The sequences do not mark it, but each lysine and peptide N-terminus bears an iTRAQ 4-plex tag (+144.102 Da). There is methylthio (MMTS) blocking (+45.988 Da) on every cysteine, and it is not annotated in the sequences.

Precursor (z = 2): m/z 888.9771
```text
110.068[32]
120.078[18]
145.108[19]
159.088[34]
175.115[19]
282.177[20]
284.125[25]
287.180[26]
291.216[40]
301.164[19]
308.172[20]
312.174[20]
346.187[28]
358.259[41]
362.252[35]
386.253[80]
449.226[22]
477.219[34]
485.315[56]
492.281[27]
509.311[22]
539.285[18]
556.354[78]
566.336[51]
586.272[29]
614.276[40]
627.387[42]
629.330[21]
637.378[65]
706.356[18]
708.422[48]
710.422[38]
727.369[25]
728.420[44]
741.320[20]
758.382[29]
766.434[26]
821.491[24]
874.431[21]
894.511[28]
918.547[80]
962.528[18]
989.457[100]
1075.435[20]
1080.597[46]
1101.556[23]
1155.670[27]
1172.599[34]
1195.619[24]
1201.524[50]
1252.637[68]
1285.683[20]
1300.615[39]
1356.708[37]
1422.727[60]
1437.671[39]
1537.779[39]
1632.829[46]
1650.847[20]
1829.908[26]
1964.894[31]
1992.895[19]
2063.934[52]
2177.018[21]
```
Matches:
1. YLALAAELEQWAVR (confidence 0.90)
PTMs: only the fixed ones
Elemental formula: C80[13C]3H129N20[15N]O22
Error: -16.6 ppm
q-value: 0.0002
Neutral mass: 1775.940 Da
Assignments: 145.11 [tag ion] | 159.09 [imm(W)] | 175.12 [y1] | 308.17 [b1] | 492.28 [b3] | 1101.56 [y9] | 1172.60 [y10] | 1285.68 [y11] | 1356.71 [y12]

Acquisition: The biological material was derived from Acidithiobacillus ferrooxidans ATCC 53993. The study asks how the biomining acidophile Acidithiobacillus ferrooxidans ATCC 53993 copes with high cadmium concentrations. Cells grown without cadmium, cells adapted to 100 mM CdSO4 and cells given a 60 min shock in 75 mM CdSO4 were compared by iTRAQ 4-plex quantitative proteomics. The three labelled samples were pooled into one mix, which was injected three times as technical replicates. Conditions of this sample: strain: ATCC 53993; material: cells; itraq mix: control (114), adapted to 100 mM CdSO4 (115), 60 min shock in 75 mM CdSO4 (116). Proteins were subjected to digestion with trypsin. Tandem mass spectra were obtained on TripleTOF 5600.